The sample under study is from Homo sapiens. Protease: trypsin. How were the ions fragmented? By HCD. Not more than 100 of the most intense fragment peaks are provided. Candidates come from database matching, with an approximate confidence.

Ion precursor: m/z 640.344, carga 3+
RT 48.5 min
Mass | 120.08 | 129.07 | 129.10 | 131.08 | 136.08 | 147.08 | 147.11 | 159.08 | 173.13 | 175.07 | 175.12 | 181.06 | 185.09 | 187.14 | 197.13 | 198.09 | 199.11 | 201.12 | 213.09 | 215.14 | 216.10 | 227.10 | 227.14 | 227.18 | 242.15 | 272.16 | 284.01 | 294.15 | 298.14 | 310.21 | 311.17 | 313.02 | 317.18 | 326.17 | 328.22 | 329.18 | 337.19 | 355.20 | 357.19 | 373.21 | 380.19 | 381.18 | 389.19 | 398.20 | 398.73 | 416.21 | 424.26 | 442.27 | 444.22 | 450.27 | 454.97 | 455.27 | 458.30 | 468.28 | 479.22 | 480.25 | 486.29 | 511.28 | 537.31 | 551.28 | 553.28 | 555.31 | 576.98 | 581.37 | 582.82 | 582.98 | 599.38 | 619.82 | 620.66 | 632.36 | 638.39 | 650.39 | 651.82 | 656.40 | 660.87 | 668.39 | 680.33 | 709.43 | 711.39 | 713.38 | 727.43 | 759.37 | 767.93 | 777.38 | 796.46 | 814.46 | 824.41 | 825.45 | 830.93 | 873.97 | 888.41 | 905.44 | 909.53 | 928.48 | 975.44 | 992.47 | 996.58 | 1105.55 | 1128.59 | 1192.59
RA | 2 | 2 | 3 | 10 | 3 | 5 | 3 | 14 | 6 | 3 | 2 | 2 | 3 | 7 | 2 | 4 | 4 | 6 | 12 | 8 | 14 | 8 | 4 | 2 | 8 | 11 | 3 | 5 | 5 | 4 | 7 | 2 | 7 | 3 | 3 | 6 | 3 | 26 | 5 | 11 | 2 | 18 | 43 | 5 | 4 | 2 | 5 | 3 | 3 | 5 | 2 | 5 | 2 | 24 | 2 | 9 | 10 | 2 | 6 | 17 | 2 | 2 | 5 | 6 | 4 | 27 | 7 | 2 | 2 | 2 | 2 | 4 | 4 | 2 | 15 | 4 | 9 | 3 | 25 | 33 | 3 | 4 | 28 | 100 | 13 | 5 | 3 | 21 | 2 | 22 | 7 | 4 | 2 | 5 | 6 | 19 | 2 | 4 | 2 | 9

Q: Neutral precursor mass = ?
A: The value is 1918.010 Da, the product of (m/z − 1.00728) and 3.

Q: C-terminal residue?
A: K, lysine.

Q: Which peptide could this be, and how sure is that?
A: SALTILQSLSQPEAVSM(ox)K, almost certain

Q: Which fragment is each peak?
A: 129.10 -> y1-H2O+, 131.08 -> a2+, 147.11 -> y1+, 159.08 -> b2+, 173.13 -> internal-SL-CO, 187.14 -> internal-LT-CO, 197.13 -> internal-LT-H2O, 198.09 -> internal-QS-H2O, 199.11 -> internal-PE-CO, 201.12 -> internal-SL, 215.14 -> internal-LT, 216.10 -> internal-QS, 227.10 -> internal-PE, 227.18 -> internal-IL, 242.15 -> internal-LQ, 272.16 -> b3+, 294.15 -> y2+, 298.14 -> internal-PEA, 310.21 -> internal-LTI-H2O, 311.17 -> internal-LQS-H2O, 317.18 -> y3-CH4SO+, 328.22 -> internal-LTI, 329.18 -> internal-LQS, 355.20 -> b4-H2O+, 357.19 -> y7-CH4SO++, 373.21 -> b4+, 380.19 -> y7-H2O++, 381.18 -> y3+, 389.19 -> y7++, 416.21 -> internal-QSLS, 442.27 -> internal-ILQS, 444.22 -> y8-H2O++, 458.30 -> a5+, 468.28 -> b5-H2O+, 480.25 -> y4+, 486.29 -> b5+, 551.28 -> y5+, 553.28 -> y10++, 581.37 -> b6-H2O+, 599.38 -> b6+, 651.82 -> y12-H2O++, 680.33 -> y6+, 709.43 -> b7-H2O+, 713.38 -> y7-CH4SO+, 727.43 -> b7+, 759.37 -> y7-H2O+, 777.38 -> y7+, 796.46 -> b8-H2O+, 814.46 -> b8+, 888.41 -> y8-NH3+, 905.44 -> y8+, 909.53 -> b9-H2O+, 928.48 -> y9-CH4SO+, 975.44 -> y9-NH3+, 992.47 -> y9+, 996.58 -> b10-H2O+, 1105.55 -> y10+, 1128.59 -> y11-CH4SO+, 1192.59 -> y11+

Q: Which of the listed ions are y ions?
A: y1, y2, y3, y4, y5, y6, y7, y8, y9, y10 and y11.

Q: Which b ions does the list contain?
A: b2, b3, b4, b5, b6, b7 and b8.

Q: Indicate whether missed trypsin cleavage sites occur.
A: None.